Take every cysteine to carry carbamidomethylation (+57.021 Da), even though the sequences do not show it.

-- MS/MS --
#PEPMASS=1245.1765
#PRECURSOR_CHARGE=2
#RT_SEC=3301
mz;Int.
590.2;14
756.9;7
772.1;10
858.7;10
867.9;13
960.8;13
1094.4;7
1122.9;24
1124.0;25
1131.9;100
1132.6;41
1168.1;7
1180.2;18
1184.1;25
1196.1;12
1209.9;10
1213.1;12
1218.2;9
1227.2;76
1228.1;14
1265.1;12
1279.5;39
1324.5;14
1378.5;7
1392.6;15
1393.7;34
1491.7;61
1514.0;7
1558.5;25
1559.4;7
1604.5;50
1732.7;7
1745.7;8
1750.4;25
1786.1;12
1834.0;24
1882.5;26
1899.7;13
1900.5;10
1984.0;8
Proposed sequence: LIPASSSTQIVLNAYDLLQATDR - secure
Chemical formula: C109H181N29O37; Matched intensity: 45%; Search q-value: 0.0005; Organism: Trichococcus patagoniensis; Order taken from the database: P3-S6, D16-L18, Q19-R23
Fragment assignments:
590.2 → y5
960.8 → y17^2+
1094.4 → y9
1131.9 → y21^2+
1279.5 → y11
1324.5 → b13
1378.5 → b14-NH3
1392.6 → y12
1491.7 → y13
1558.5 → b15
1559.4 → b15 M+1
1604.5 → y14
1732.7 → y15
1834.0 → y16

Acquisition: Sample origin: Trichococcus patagoniensis. Protein cleavage by trypsin. The instrument was LTQ Orbitrap, and the fragmentation method was CID. Expect fragment mass errors of up to 0.5 m/z.